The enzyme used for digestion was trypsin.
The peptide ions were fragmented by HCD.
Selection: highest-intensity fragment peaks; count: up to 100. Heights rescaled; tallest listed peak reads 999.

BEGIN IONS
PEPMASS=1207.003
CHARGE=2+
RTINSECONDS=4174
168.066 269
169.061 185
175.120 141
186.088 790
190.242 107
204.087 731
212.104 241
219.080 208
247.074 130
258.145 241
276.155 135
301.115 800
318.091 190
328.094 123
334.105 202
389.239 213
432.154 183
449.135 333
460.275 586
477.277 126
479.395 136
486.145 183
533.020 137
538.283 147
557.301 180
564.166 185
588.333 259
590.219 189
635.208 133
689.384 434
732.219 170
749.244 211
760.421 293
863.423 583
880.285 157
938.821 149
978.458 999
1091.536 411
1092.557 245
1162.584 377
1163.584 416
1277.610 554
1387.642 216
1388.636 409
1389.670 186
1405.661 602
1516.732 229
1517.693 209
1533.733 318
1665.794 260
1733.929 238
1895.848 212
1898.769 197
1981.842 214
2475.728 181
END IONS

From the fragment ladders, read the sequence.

Precursor m/z 1207.003, charge 2+, neutral mass 2411.991 Da.

The y ladder begins at 19.018 (water plus a proton) and is read from the C-terminus:
y2 276.155: +257.137 = a mass that would fit E + K, or R + T
y3 389.239: +113.084 = L/I
y4 460.275: +71.036 = A
y5 588.333: +128.058 = Q
y6 689.384: +101.051 = T
y7 760.421: +71.037 = A
y8 863.423: +103.002 = C
y9 978.458: +115.035 = D
y10 1091.536: +113.078 = L/I
y11 1162.584: +71.048 = A
y12 1277.610: +115.026 = D
y13 1405.661: +128.051 = Q
y14 1533.733: +128.072 = Q
y 1981.842: +448.109 = an unassigned stretch
Delta mass, final y ion to intact peptide (MH+): 431.16 = an unassigned stretch

For the b series, read from the N-terminus and start from a proton (1.007):
b2 186.088: +185.081 = a mass that would fit A + N, or G + Q
b3 301.115: +115.027 = D
b4 432.154: +131.039 = M
b 749.244: +317.090 = an unassigned stretch
b 880.285: +131.041 = M

So far the sequence reads [gap 185.081]DM[gap 317.090]MQQDALDCATQAL[gap 257.137], with masses in place of the unread parts. Mass does not tell L from I, so L stands for either.

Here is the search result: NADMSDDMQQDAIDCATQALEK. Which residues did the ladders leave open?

NA weighs 185.080, for the gap of 185.081.
SDD weighs 317.086, for the gap of 317.090.
EK weighs 257.138, for the gap of 257.137.
Its calculated mass is 2411.988 Da, and the precursor gives 2411.991.

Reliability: very strong, 99%
Peak labels:
- 169.061: b2-NH3
- 186.088: b2
- 219.080: int(MS)
- 247.074: int(DM)
- 258.145: y2-H2O
- 276.155: y2
- 301.115: b3
- 318.091: int(SDD)
- 334.105: int(DMS)
- 389.239: y3
- 432.154: b4
- 449.135: int(DMSD)
- 460.275: y4
- 588.333: y5
- 689.384: y6
- 732.219: b7-NH3
- 749.244: b7
- 760.421: y7
- 863.423: y8
- 880.285: b8
- 978.458: y9
- 1091.536: y10
- 1162.584: y11
- 1163.584: y11 13C
- 1277.610: y12
- 1387.642: y13-H2O
- 1388.636: y13-NH3
- 1405.661: y13
- 1533.733: y14
- 1981.842: y18